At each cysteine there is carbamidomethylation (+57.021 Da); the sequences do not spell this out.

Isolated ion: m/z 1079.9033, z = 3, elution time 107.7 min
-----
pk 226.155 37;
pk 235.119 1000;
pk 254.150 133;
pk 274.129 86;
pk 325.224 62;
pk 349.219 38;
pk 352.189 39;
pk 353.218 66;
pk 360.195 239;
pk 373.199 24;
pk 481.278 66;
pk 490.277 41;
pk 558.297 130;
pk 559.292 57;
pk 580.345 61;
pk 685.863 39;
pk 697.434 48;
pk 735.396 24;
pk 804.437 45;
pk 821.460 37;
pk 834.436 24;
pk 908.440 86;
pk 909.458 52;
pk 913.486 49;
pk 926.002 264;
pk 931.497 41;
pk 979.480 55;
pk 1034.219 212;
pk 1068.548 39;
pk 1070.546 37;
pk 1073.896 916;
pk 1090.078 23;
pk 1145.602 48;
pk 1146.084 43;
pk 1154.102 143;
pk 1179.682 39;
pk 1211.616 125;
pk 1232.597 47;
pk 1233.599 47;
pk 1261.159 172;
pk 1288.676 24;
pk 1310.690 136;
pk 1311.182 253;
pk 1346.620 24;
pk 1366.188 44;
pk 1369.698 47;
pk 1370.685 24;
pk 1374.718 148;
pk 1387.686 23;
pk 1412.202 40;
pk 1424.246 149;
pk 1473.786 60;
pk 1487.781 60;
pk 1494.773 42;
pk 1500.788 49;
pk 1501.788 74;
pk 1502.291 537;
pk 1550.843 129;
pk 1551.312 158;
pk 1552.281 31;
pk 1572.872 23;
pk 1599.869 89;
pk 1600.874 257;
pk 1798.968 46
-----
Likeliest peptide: HPGVVQVVDQNVDAARPYFVLELMQGSLR - fairly high, 90%
Calculated mass: 3236.6765 Da
Precursor mass error: +3.6 ppm
Share of listed intensity explained: 71%
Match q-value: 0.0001
Precursor neutral mass: 3236.688 Da
Explained peaks:
-----
pk 226.155 37 <none>;
pk 235.119 1000 <b2>;
pk 254.150 133 <internal PGV>;
pk 274.129 86 <b3-H2O>;
pk 325.224 62 <none>;
pk 349.219 38 <none>;
pk 352.189 39 <none>;
pk 353.218 66 <internal PGVV>;
pk 360.195 239 <none>;
pk 373.199 24 <b4-H2O>;
pk 481.278 66 <internal PGVVQ>;
pk 490.277 41 <b5>;
pk 558.297 130 <none>;
pk 559.292 57 <none>;
pk 580.345 61 <internal PGVVQV>;
pk 685.863 39 <none>;
pk 697.434 48 <none>;
pk 735.396 24 <none>;
pk 804.437 45 <y7>;
pk 821.460 37 <none>;
pk 834.436 24 <b16-H2O^2+>;
pk 908.440 86 <none>;
pk 909.458 52 <none>;
pk 913.486 49 <b9-H2O>;
pk 926.002 264 <y16^2+>;
pk 931.497 41 <b9>;
pk 979.480 55 <none>;
pk 1034.219 212 <y28^3+>;
pk 1068.548 39 <none>;
pk 1070.546 37 <none>;
pk 1073.896 916 <parent-H2O^3+>;
pk 1090.078 23 <y19^2+>;
pk 1145.602 48 <y20-NH3^2+>;
pk 1146.084 43 <none>;
pk 1154.102 143 <y20^2+>;
pk 1179.682 39 <none>;
pk 1211.616 125 <y21^2+>;
pk 1232.597 47 <none>;
pk 1233.599 47 <none>;
pk 1261.159 172 <y22^2+>;
pk 1288.676 24 <none>;
pk 1310.690 136 <y23^2+>;
pk 1311.182 253 <y23^2+ isotope>;
pk 1346.620 24 <none>;
pk 1366.188 44 <y24-NH3^2+>;
pk 1369.698 47 <b13-H2O>;
pk 1370.685 24 <b13-NH3>;
pk 1374.718 148 <y24^2+>;
pk 1387.686 23 <b13>;
pk 1412.202 40 <none>;
pk 1424.246 149 <y25^2+>;
pk 1473.786 60 <y26^2+>;
pk 1487.781 60 <none>;
pk 1494.773 42 <none>;
pk 1500.788 49 <none>;
pk 1501.788 74 <none>;
pk 1502.291 537 <y27^2+>;
pk 1550.843 129 <y28^2+>;
pk 1551.312 158 <none>;
pk 1552.281 31 <none>;
pk 1572.872 23 <none>;
pk 1599.869 89 <none>;
pk 1600.874 257 <none>;
pk 1798.968 46 <none>
-----

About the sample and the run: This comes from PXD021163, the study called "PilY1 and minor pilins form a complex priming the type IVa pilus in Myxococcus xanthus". The sample is from Myxococcus xanthus DK 1622. Sample details: strain: DK1622 derivative. Digestion of the proteins employed trypsin. What were the spectra measured on? Q Exactive.